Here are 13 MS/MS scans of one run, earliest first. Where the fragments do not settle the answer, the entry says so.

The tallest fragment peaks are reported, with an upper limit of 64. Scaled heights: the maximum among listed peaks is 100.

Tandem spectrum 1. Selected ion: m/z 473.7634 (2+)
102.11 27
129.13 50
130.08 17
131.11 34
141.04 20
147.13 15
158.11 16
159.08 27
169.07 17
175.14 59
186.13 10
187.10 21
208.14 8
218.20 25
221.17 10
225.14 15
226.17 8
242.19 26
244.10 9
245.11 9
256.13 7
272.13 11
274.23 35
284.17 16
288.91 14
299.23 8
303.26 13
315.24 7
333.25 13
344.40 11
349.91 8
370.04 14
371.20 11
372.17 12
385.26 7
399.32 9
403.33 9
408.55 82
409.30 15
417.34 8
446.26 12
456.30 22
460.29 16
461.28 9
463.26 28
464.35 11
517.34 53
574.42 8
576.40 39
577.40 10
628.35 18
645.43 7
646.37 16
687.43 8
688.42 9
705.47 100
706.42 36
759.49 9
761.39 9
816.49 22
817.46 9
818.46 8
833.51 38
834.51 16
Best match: IQEIC(+57.02)KR (confidence 0.98)
Monoisotopic mass: 945.5066 Da; Protein match: Uncharacterized protein (Tb08.10K10.250, Q57YT8)
Assignments: y5 (705.47), y1 (175.14), y4 (576.40), y6 (833.51), y5 iso1 (706.42), y3 (463.26), b2 (242.19), y6-NH3 (816.49), y1-NH3 (158.11), y6 iso1 (834.51), b2-NH3 (225.14), y4 2+ (288.91), y2 (303.26), y3-NH3 (446.26), b3 (371.20), y3 iso1 (464.35), y4 iso1 (577.40), y6-NH3 iso1 (817.46), y5-NH3 (688.42), y6 2+ (417.34), y5-H2O (687.43)

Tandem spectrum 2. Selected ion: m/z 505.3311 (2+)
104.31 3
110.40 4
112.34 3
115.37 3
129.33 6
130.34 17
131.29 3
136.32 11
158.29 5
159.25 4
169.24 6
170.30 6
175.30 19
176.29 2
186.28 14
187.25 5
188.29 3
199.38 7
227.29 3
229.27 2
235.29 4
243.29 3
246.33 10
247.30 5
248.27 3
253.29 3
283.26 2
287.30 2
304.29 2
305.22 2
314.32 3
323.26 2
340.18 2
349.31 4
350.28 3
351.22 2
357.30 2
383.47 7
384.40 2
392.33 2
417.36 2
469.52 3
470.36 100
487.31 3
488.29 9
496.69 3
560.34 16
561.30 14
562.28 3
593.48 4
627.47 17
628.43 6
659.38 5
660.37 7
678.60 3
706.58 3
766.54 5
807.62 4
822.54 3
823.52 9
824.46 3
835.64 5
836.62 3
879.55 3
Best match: LLRPIIER (confidence 0.70)
Assignments: y1 (175.30), y5 (627.47), b3 (383.47), a2 (199.38), y5 iso1 (628.43), y1-NH3 (158.29), y6-NH3 (766.54), b7 (835.64), b5 (593.48), b6 (706.58), b2 (227.29), b7 iso1 (836.62), y2-NH3 (287.30), y2 (304.29), y3 (417.36), b3 iso1 (384.40)

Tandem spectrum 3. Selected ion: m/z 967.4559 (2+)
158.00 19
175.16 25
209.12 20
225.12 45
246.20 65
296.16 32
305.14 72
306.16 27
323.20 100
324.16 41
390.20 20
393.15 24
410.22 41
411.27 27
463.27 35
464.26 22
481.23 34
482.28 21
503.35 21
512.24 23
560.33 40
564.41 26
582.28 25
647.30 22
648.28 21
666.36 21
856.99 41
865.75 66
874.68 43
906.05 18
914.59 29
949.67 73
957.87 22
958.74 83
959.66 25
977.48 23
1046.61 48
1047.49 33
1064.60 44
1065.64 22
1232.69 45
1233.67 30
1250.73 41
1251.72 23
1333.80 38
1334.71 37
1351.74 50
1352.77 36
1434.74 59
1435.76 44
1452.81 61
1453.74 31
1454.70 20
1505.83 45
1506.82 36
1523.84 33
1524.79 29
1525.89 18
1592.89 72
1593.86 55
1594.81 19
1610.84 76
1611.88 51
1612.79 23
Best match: no peptide assigned

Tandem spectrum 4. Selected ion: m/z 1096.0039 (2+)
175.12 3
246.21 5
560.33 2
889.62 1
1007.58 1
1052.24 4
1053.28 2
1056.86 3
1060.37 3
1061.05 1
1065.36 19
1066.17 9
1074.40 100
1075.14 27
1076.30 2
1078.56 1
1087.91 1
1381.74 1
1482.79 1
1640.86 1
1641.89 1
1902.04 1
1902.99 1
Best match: no reliable match

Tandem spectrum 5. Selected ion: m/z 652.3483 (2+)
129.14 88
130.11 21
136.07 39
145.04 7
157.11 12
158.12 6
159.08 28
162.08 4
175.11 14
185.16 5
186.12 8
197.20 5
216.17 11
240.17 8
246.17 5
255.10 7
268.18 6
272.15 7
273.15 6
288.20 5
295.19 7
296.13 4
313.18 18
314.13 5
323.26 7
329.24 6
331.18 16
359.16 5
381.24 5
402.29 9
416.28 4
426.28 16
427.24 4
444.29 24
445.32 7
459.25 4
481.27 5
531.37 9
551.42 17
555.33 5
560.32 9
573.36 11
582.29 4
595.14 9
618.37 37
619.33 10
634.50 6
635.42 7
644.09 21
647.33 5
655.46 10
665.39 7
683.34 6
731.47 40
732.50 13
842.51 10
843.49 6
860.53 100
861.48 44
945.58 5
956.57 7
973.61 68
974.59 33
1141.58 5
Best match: not identified

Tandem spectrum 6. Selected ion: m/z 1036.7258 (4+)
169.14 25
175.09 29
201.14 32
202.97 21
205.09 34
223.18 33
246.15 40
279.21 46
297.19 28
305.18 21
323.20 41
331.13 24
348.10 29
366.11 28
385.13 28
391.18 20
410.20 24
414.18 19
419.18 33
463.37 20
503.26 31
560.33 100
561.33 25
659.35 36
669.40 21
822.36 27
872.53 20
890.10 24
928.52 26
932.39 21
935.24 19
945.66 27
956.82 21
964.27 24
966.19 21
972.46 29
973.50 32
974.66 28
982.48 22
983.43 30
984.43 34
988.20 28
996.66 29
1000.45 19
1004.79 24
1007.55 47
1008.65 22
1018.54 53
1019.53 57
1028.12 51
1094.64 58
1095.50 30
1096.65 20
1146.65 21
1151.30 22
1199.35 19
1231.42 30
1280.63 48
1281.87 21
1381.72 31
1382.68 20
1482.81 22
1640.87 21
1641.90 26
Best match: no reliable match

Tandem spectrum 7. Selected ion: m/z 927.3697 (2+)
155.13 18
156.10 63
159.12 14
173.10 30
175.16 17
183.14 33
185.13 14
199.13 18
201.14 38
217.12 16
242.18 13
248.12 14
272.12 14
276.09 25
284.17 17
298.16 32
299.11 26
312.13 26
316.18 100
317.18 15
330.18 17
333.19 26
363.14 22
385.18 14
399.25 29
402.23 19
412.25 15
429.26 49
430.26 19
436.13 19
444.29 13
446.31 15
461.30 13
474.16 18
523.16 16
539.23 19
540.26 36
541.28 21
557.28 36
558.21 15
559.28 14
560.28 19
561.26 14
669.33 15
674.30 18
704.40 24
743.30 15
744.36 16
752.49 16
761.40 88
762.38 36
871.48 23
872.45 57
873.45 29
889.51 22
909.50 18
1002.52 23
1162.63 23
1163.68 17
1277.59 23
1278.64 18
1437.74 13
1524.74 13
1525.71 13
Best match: no confident match

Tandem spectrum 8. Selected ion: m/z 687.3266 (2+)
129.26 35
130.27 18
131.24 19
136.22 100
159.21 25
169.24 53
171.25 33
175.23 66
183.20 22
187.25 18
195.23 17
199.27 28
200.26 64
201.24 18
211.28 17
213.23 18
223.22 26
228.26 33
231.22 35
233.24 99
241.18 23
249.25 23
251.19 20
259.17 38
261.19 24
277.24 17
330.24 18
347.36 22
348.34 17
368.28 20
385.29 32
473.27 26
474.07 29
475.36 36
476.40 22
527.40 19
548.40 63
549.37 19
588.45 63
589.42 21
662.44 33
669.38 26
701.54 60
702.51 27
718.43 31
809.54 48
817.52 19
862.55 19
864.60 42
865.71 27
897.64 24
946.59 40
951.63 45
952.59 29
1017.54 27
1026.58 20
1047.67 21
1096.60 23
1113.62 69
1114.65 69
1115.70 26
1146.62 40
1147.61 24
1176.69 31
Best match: M(+15.99)ISESFDYPIR (confidence 0.90)
Monoisotopic mass: 1372.6333 Da; Protein match: Methyltransferase type 11 domain-containing protein (Tb09.160.1070, Q38FT0)
Assignments: imm(Y) (136.22), a2 (233.24), y9 (1113.62), y1 (175.23), y4 (548.40), y3 (385.29), b2 (261.19), y7 (897.64), y9-NH3 (1096.60), y8 (1026.58), y3-NH3 (368.28), y4 iso1 (549.37), b3-H2O (330.24)

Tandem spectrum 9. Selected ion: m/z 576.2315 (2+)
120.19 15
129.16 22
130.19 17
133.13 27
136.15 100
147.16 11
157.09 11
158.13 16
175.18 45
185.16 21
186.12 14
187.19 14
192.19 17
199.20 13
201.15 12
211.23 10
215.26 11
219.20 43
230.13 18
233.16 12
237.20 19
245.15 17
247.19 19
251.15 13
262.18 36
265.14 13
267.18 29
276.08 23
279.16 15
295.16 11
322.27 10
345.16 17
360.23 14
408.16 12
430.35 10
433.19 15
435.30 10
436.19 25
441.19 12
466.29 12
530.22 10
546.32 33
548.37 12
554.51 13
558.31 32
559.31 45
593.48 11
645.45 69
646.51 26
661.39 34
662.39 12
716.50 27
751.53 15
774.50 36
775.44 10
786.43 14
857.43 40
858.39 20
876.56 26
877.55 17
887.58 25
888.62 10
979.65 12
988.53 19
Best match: unidentified

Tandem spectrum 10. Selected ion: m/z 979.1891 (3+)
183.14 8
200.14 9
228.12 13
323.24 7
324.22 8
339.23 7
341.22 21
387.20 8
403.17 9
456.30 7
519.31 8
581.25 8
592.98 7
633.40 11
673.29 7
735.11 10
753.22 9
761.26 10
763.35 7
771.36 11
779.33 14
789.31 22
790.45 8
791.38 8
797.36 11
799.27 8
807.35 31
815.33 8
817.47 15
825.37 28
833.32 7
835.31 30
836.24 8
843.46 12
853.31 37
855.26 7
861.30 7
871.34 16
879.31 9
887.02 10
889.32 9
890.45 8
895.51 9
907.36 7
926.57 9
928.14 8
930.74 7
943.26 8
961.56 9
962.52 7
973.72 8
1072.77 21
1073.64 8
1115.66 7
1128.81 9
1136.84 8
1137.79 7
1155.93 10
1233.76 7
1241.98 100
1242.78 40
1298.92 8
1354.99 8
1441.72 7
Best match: QVLLPLQGNISPSAESPRPGSLMTTEGR (confidence 0.75)
Assignments: y24 2+ (1241.98), y7 (807.35), y7-H2O (789.31), b3 (341.22), y21 2+ (1072.77), b2 (228.12), y17 2+ (887.02), a2 (200.14), y22 2+ (1136.84), y26 2+ (1354.99), b3-NH3 (324.22), b3-H2O (323.24)

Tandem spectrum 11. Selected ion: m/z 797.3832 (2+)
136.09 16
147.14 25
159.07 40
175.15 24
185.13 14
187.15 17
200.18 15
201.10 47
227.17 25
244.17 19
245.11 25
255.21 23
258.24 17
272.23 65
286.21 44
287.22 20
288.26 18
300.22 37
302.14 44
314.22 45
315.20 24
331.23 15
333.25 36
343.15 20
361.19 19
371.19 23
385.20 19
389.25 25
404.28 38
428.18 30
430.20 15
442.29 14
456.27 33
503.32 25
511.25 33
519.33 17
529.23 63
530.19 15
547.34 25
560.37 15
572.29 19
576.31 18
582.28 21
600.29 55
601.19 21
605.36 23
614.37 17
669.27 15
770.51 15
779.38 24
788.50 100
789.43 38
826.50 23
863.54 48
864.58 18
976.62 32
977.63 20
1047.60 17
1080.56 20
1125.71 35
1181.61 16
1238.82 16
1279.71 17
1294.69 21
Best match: no reliable match

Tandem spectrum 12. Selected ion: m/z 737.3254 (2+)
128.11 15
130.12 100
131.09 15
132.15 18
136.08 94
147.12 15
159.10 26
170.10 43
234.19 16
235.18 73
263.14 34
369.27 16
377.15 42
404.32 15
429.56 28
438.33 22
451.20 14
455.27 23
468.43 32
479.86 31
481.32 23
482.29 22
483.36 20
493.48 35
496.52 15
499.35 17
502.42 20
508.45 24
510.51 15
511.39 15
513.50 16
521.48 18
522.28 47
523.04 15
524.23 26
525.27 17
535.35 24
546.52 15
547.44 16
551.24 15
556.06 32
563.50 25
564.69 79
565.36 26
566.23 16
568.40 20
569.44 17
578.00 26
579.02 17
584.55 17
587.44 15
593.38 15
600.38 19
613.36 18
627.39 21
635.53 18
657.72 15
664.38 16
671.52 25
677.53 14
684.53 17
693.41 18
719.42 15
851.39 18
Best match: unknown

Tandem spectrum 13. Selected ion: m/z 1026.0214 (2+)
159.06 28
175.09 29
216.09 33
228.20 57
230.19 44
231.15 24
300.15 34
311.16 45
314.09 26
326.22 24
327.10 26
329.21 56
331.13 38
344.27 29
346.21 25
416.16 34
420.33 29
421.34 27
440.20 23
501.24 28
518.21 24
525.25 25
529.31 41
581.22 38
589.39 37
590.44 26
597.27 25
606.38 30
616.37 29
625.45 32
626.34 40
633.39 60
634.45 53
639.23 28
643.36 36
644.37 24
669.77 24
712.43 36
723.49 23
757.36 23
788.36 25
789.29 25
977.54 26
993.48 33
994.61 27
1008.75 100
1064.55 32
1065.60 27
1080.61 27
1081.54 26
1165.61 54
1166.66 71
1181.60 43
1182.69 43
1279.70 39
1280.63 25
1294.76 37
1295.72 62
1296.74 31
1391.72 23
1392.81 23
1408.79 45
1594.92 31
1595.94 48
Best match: unidentified

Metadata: Sample origin: Trypanosoma brucei. Experimental condition: strain: procyclic form 29-13; material: mitochondrial extract; extract: streptavidin pulldown of biotinylated proteins; genotype: RESC8-TurboID, RESC14 RNAi. Cleavage enzyme: trypsin. Precursors were fragmented using HCD; instrument: Orbitrap Fusion Lumos. Fragment tolerance: 0.5 m/z.